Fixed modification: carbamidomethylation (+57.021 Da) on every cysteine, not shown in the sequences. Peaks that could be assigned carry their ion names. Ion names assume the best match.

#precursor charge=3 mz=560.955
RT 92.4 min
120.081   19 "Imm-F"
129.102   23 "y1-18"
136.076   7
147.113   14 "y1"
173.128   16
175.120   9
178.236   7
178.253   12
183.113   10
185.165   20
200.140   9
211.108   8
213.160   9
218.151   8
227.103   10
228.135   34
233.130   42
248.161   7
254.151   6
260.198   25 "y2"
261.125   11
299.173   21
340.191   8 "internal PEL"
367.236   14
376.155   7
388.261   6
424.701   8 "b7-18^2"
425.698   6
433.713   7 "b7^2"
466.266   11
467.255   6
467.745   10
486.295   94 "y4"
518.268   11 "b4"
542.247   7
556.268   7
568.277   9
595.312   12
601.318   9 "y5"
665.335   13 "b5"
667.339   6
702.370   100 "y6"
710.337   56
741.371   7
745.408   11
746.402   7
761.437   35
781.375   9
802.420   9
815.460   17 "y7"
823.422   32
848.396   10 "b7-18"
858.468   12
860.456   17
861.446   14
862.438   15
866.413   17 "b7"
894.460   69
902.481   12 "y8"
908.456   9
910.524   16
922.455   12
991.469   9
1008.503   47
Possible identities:
1) M(+15.99)KEIFNSITDPELK 99%
Formula: C74H121N17O25S | Theoretical neutral mass: 1679.8440 Da | Backbone bonds with an ion: 9 of 13 | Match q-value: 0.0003 | Measured neutral mass: 1679.843 Da | Order not fixed by the main ion series: M1-I4, P11-E12

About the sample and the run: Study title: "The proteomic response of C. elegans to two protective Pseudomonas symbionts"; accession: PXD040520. The material is from Caenorhabditis elegans. Protein cleavage by trypsin. Acquisition details: instrument Orbitrap Fusion Lumos, fragmentation HCD.